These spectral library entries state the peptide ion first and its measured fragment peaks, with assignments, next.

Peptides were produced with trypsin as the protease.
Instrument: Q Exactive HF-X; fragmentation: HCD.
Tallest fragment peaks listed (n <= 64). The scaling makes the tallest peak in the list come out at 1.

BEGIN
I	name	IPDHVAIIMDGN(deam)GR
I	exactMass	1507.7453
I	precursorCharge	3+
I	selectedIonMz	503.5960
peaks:
101.0725 / 0.193
104.0545 / 0.397 "imm M"
110.0730 / 0.218 "imm H"
120.0825 / 0.354
129.1040 / 0.474
130.0883 / 0.135
136.0642 / 0.119
136.0773 / 0.775
141.1043 / 0.158
143.1198 / 1.000
147.1146 / 0.344
169.0996 / 0.160
171.1150 / 0.531
175.1213 / 0.317 "y_1"
197.1313 / 0.299
199.1828 / 0.110
201.1264 / 0.123
214.1572 / 0.130
217.1393 / 0.222
232.1434 / 0.819 "y_2"
233.1297 / 0.262
242.1539 / 0.138
243.1357 / 0.168
246.1594 / 0.444
260.1996 / 0.290
261.1268 / 0.176
317.1768 / 0.146 "b_6++"
350.1506 / 0.155 "PDH internal"
355.7044 / 0.127
404.1941 / 0.718 "y_4"
416.3061 / 0.115
435.2407 / 0.115
449.2202 / 0.155 "PDHV internal"
455.7698 / 0.146
471.2045 / 0.119
480.2659 / 0.104
485.3253 / 0.524
486.2514 / 0.109
519.2220 / 0.969 "y_5"
520.2591 / 0.370 "PDHVA internal"
534.3104 / 0.103 "a_5"
558.3431 / 0.153
559.3305 / 0.264
562.3040 / 0.122 "b_5"
573.3460 / 0.168
585.3258 / 0.103
616.4420 / 0.117
617.4346 / 0.160
624.8570 / 0.151
633.3434 / 0.908 "b_6"
633.8561 / 0.257
650.2634 / 0.996 "y_6"
669.3732 / 0.197
710.4062 / 0.137
718.4376 / 0.125 "a_7"
746.4309 / 0.834 "b_7"
762.4236 / 0.130
763.3447 / 0.281 "y_7"
843.5205 / 0.190
859.5152 / 0.173 "b_8"
909.5319 / 0.119
910.5303 / 0.177
947.4741 / 0.130 "y_9"
1006.5865 / 0.179
END
Estimated confidence: firm